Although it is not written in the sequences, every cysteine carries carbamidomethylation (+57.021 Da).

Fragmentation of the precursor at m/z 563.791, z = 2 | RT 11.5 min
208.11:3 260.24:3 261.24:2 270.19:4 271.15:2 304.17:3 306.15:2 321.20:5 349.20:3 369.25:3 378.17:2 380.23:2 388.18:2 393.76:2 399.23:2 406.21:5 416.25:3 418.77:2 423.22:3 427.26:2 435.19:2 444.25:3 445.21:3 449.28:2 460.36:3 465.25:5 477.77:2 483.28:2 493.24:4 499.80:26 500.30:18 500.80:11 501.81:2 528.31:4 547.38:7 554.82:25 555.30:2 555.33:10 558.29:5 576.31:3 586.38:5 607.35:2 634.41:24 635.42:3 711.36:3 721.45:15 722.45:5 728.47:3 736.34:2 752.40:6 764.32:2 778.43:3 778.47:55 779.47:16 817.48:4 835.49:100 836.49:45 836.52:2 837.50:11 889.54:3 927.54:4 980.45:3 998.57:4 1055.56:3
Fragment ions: 260.24: y2 | 460.36: y4 | 547.38: y5 | 634.41: y6 | 721.45: y7 | 778.47: y8 | 835.49: y9 | 998.57: y10 | 499.80: y10++ | 1055.56: y11 | 528.31: y11++ | 349.20: b4 | 406.21: b5 | 493.24: b6 | 817.48: y9-H2O | 388.18: b5-H2O | 736.34: b9-H2O | 321.20: a4 | 378.17: a5 | 465.25: a6 | 554.82: precursor-H2O++ | 635.42: y6 isotope | 722.45: y7 isotope | 779.47: y8 isotope | 836.49: y9 isotope
Possible sequences:
1. AGYGGSSSSILK (0.99)
PTMs: none
Chemical formula: C48H79N13O18
Bonds covered: 9 of 11
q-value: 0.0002
Termini: one end was not made by the enzyme
Order taken from the database: S9-I10, L11-K12

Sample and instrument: The sample under study is from Saccharomyces cerevisiae. The sample: strain: BY4741; material: isolated vacuoles; genotype: wild type; time: stationary phase. Proteins were digested with trypsin. Low-resolution MS/MS; allow 0.5 m/z on fragment masses.